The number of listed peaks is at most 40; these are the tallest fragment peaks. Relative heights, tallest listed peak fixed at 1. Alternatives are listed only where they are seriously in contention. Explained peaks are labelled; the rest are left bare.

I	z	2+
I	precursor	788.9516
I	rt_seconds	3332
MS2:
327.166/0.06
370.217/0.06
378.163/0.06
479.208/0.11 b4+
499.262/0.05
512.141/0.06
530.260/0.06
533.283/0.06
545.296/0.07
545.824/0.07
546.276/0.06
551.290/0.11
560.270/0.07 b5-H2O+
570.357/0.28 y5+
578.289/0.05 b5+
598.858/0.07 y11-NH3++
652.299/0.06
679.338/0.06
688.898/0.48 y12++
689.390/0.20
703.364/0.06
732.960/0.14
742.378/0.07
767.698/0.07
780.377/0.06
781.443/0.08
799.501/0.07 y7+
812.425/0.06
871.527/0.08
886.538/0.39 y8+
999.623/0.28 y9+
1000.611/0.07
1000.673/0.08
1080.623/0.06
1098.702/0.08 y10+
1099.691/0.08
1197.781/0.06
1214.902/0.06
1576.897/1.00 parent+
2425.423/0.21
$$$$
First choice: TVYDVLSTKPVLNK
Confidence in the match: very likely, 90%
Chemical formula: C72H121N17O22
Monoisotopic mass: 1575.8872 Da
Error: +0.9 ppm
Intensity explained: 56%
Backbone bonds with an ion: 6 of 13
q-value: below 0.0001
Neutral mass: 1575.889 Da
Residues whose order the peaks leave open: T1-V2, Y3-D4, T8-K9, P10-K14

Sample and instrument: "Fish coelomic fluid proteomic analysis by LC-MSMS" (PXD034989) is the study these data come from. Proteins were subjected to digestion with trypsin. The instrument was timsTOF Pro.